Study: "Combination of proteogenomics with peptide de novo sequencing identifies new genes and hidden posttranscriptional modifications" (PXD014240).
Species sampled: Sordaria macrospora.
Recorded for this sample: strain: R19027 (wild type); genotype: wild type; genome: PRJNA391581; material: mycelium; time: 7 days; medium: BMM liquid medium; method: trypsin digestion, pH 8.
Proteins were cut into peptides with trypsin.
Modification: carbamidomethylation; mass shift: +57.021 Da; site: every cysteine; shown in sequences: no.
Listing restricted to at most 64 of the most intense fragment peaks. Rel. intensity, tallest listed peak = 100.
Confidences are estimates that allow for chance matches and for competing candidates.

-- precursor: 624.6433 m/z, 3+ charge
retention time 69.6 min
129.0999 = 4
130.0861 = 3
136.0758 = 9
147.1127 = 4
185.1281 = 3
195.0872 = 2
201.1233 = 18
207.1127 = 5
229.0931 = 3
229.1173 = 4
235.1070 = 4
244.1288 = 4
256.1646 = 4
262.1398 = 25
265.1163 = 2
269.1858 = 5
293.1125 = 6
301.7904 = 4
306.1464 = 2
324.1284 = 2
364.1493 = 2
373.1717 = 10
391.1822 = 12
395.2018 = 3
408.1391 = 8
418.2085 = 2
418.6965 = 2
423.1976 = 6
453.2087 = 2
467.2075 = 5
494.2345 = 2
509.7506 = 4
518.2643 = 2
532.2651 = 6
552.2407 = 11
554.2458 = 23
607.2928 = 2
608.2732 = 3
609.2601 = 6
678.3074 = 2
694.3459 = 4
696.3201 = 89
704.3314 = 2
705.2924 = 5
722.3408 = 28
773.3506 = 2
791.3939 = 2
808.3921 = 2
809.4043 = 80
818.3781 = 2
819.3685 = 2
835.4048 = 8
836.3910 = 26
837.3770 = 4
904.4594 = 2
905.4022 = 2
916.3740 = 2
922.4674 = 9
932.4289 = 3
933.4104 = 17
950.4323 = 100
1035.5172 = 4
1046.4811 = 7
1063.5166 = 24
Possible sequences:
1. DLGHEGLNNLLAAYEDK 99%
Modifications: none | Formula: C81H126N22O29 | Precursor error: +1.0 ppm | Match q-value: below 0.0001 | Protein match: Inosine triphosphate pyrophosphatase (SMACR_04510, A0A8S8ZZI9) | Residues: 94-110 | Organism: Sordaria macrospora | Stretches of unproven order: D1-L2, G3-H4
Explained peaks: [(130.09, "y1-NH3"), (136.08, "imm Y"), (147.11, "y1"), (185.13, "int. LA"), (195.09, "int. GH"), (201.12, "a2"), (207.11, "int. AY-CO"), (229.09, "int. NN"), (229.12, "b2"), (235.11, "int. AY"), (244.13, "y2-H2O"), (256.16, "int. LAA"), (262.14, "y2"), (265.12, "int. YE-CO"), (293.11, "int. YE"), (306.15, "int. AAY"), (324.13, "int. GHE"), (364.15, "int. AYE"), (373.17, "y3-H2O"), (391.18, "y3"), (395.20, "a4"), (408.14, "int. YED"), (418.70, "b8^2"), (423.20, "b4"), (467.21, "b9-NH3^2"), (532.27, "b10^2"), (552.24, "b5"), (554.25, "y4"), (609.26, "b6"), (678.31, "y6-H2O"), (696.32, "y6"), (704.33, "b7-H2O"), (722.34, "b7"), (791.39, "y7-H2O"), (808.39, "a8"), (809.40, "y7"), (818.38, "b8-H2O"), (819.37, "b8-NH3"), (836.39, "b8"), (932.43, "b9-H2O"), (933.41, "b9-NH3"), (950.43, "b9"), (1035.52, "a10"), (1046.48, "b10-NH3"), (1063.52, "b10")]